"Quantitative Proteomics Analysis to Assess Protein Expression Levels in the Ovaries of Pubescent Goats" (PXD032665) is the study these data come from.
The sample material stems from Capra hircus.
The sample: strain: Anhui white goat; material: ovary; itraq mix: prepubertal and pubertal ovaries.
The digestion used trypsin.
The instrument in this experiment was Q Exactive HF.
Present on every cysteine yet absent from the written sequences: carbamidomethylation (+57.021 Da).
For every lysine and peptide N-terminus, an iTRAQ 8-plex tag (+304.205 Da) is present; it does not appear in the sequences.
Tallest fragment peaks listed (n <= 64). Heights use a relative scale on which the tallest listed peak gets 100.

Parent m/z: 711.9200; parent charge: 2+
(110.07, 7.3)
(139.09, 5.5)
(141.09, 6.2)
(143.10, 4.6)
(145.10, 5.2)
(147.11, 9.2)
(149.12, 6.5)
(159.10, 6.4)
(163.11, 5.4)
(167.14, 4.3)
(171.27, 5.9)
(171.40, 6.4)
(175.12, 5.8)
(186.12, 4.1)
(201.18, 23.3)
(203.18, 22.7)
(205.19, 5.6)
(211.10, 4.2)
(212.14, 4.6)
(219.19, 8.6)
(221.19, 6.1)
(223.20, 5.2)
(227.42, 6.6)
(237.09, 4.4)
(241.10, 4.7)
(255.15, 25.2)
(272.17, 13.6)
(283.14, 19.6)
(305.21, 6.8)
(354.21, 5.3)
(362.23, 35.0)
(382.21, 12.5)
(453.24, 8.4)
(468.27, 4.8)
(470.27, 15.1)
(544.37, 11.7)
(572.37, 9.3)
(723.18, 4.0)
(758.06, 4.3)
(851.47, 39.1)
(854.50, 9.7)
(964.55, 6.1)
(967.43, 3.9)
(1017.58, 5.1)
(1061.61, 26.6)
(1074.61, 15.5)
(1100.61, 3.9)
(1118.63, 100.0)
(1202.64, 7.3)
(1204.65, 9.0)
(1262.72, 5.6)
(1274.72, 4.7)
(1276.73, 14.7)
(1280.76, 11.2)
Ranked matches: {"GPLPANVPTPR": 0.99}
Elemental formula: C57[13C]7H107N18[15N]O17 | Calculated mass: 1421.8298 Da | Precursor error: -3.0 ppm | Share of listed intensity explained: 39% | Bonds covered: 7 of 10 | Source protein: Cleavage stimulation factor subunit 2 (CSTF2, A0A452EY28) | Protein positions: 329-339 | Protein's organism: Capra hircus
Ions assigned:
175.12	y1
255.15	y2-NH3
272.17	y2
283.14	internal PAN
362.23	b1
382.21	internal PANV
453.24	y4-NH3
470.27	y4
544.37	a3
572.37	b3
851.47	y8
854.50	b6
964.55	y9
1061.61	y10